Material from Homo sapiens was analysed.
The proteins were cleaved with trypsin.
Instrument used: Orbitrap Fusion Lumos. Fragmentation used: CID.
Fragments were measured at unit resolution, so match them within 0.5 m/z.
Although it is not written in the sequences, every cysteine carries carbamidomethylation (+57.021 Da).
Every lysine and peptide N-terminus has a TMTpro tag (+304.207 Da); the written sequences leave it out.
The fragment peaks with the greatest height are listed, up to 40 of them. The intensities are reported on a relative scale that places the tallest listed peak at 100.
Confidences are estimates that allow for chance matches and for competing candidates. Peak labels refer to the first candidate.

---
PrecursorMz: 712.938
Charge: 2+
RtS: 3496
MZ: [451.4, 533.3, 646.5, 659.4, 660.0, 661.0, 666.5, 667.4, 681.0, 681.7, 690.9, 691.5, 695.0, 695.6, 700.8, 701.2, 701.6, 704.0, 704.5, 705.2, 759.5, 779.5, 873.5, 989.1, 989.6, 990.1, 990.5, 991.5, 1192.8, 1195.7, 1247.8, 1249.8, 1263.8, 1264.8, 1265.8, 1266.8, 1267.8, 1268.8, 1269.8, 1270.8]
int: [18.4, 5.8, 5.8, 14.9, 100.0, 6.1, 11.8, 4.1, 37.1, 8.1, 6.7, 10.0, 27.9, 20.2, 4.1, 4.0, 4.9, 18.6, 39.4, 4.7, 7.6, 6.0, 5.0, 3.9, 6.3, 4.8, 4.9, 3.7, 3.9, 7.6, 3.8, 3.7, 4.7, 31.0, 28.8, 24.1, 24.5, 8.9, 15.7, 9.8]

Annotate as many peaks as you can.
y1 +K = 451.4; y3 +NT = 666.5; y4 +L = 779.5; b2 +NN = 533.3; b3 +L = 646.5; b4 +L = 759.5; b5 +N = 873.5; y6-NH3 = 989.6; parent-H2O²⁺ = 704.0; y3 M+1 = 667.4

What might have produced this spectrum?
NNLLNTK
Reliability: probable, 95%
Also possible: none in contention

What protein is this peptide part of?
Protein SCAF11 (SCAF11, Q99590), residues 670 to 676.

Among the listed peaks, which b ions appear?
b2, b3, b4 and b5.